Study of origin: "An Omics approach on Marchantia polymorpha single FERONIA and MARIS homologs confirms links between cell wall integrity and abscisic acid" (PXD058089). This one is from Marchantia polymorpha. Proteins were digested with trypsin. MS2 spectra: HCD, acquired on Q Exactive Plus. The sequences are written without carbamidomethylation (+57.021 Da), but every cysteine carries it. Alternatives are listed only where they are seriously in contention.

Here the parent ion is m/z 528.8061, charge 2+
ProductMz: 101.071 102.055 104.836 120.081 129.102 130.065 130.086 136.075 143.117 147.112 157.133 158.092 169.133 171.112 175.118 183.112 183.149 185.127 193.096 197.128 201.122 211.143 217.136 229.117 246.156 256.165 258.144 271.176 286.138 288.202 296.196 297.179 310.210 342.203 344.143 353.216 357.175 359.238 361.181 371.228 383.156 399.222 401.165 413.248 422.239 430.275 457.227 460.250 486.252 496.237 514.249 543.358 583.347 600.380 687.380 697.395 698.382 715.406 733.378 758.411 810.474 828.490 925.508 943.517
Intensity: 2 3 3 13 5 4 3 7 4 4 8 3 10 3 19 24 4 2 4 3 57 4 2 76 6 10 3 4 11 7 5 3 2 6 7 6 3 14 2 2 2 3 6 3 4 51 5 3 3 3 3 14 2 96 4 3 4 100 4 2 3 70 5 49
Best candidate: LDLDGLAALR, probability 0.99
Molecular formula: C46H81N13O15 | Share of listed intensity explained: 81% | Bond coverage: 9 of 9 | Residues whose order the peaks leave open: none
Fragment ions: 175.118 = y1, 288.202 = y2, 359.238 = y3, 430.275 = y4, 543.358 = y5, 600.380 = y6, 715.406 = y7, 828.490 = y8, 943.517 = y9, 229.117 = b2, 342.203 = b3, 457.227 = b4, 514.249 = b5, 158.092 = y1-NH3, 271.176 = y2-NH3, 413.248 = y4-NH3, 697.395 = y7-H2O, 810.474 = y8-H2O, 925.508 = y9-H2O, 496.237 = b5-H2O, 201.122 = a2, 486.252 = a5, 143.117 = int. GL-CO, 157.133 = int. LA-CO, 171.112 = int. GL, 185.127 = int. LA, 256.165 = int. LAA, 286.138 = int. LDG, 344.143 = int. DLD, 357.175 = int. DGLA, 399.222 = int. LDGL, 401.165 = int. DLDG